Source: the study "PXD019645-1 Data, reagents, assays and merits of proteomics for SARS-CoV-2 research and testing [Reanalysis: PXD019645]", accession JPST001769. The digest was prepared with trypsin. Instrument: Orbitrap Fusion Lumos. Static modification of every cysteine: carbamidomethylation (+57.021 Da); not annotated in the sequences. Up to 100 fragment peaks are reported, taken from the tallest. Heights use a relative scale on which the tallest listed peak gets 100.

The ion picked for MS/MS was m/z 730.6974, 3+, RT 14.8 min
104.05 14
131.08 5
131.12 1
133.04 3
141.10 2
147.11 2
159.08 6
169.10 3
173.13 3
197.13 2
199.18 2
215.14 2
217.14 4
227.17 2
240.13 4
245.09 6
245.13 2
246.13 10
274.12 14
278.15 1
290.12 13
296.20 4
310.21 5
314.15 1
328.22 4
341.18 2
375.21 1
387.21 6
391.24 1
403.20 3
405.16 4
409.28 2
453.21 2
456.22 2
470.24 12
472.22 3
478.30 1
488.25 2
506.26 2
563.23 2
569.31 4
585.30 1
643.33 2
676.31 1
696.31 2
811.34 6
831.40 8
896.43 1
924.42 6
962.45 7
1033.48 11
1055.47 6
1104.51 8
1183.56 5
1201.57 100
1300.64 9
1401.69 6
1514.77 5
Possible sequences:
1. SAMLCILTVPAAMTSHDLMK - very strong
PTMs: only the fixed ones
Formula: C93H160N24O28S4
Theoretical neutral mass: 2189.0717 Da
Share of listed intensity explained: 82%
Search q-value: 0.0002
Neutral mass: 2189.070 Da
Order taken from the database: S1-A2, T14-H16
Peak labels: {"147.11": "y(1)", "278.15": "y(2)", "391.24": "y(3)", "506.26": "y(4)", "831.40": "y(7)", "962.45": "y(8)", "1033.48": "y(9)", "1104.51": "y(10)", "1201.57": "y(11)", "1300.64": "y(12)", "1401.69": "y(13)", "1514.77": "y(14)", "159.08": "b(2)", "290.12": "b(3)", "403.20": "b(4)", "563.23": "b(5)", "676.31": "b(6)", "488.25": "y(4)-H2O", "1183.56": "y(11)-H2O", "131.08": "a(2)", "375.21": "a(4)", "141.10": "int. PA-CO", "169.10": "int. PA", "197.13": "int. VP", "199.18": "int. IL-CO", "215.14": "int. LT", "217.14": "int. ML-CO", "227.17": "int. IL", "240.13": "int. PAA", "245.13": "int. ML", "246.13": "int. LC-CO", "274.12": "int. LC", "310.21": "int. ILT-H2O", "328.22": "int. ILT", "387.21": "int. LCI", "405.16": "int. MLC", "453.21": "int. SHDL", "472.22": "int. PAAMT", "104.05": "M immonium", "133.04": "C(cam) immonium"}